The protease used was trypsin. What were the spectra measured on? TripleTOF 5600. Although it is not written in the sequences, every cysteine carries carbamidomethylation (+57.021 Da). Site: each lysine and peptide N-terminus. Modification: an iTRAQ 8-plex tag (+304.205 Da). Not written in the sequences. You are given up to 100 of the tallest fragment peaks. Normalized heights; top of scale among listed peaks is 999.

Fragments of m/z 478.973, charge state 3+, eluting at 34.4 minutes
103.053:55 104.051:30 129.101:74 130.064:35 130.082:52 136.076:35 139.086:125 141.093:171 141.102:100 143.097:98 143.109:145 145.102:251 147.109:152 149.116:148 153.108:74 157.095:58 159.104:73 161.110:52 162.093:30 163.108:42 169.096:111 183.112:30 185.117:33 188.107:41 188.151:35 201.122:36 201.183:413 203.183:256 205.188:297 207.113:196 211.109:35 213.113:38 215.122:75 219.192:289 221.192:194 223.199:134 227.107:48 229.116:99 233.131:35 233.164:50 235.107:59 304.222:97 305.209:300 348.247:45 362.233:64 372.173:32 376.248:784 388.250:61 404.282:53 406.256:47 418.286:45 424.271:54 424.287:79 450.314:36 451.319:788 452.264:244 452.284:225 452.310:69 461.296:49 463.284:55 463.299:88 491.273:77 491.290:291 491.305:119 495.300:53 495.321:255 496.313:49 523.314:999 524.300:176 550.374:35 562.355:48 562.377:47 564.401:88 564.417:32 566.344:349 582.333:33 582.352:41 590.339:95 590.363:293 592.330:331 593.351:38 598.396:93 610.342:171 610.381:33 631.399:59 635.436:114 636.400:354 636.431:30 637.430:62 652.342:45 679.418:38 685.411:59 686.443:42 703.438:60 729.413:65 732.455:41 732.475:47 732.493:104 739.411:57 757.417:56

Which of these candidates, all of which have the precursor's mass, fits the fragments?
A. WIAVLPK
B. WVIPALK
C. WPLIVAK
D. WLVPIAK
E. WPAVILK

WVIPALK, listed as B. In terms of matched b and y ions, the counts are 2 for A, 7 for B, 2 for C, 5 for D and 3 for E.

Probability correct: 90%
Interpreted peaks:
451.319  y1
564.401  y2
635.436  y3
732.493  y4
491.290  b1
590.363  b2
703.438  b3
463.299  a1
562.355  a2